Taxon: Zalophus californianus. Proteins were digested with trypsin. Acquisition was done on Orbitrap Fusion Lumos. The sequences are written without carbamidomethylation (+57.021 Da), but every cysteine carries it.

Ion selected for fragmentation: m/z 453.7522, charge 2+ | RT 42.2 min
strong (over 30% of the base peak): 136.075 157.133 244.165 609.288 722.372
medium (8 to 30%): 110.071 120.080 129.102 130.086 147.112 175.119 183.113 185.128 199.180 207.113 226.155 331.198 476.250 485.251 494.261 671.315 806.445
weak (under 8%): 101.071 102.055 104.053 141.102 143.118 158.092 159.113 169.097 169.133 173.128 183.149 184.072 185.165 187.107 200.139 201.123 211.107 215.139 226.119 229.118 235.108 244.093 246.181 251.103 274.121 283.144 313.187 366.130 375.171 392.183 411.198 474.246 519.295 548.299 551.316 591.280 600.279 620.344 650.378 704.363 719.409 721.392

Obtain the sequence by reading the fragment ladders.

With m/z 453.7522 and charge 2+, the precursor has a neutral mass of 905.490 Da.

y ladder, read from the C-terminal end, beginning with water plus a proton (19.018):
y1 147.112: +128.094 = K
y2 244.165: +97.053 = P
y3 331.198: +87.033 = S
y4 494.261: +163.063 = Y
y5 609.288: +115.027 = D
y6 722.372: +113.084 = L/I
From the last y ion to the whole peptide (MH+): 184.13 = a gap (could be A + L/I, in either order)

Combined: <184.13>LDYSPK. These steps give only the mass of each gap. Each L may be isoleucine.

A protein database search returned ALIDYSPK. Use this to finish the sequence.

184.13 Da is AL, whose residues add up to 184.121.
Peptide mass: 905.486 Da (calculated).

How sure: 0.99
Ion assignments:
* 147.112 = y1
* 244.165 = y2
* 331.198 = y3
* 494.261 = y4
* 609.288 = y5
* 722.372 = y6
* 185.128 = b2
* 129.102 = y1-H2O
* 130.086 = y1-NH3
* 226.155 = y2-H2O
* 313.187 = y3-H2O
* 476.250 = y4-H2O
* 591.280 = y5-H2O
* 704.363 = y6-H2O
* 157.133 = a2
* 201.123 = ID-CO internal
* 229.118 = ID internal
* 251.103 = YS internal
* 366.130 = DYS internal
* 392.183 = IDY internal
* 136.075 = imm Y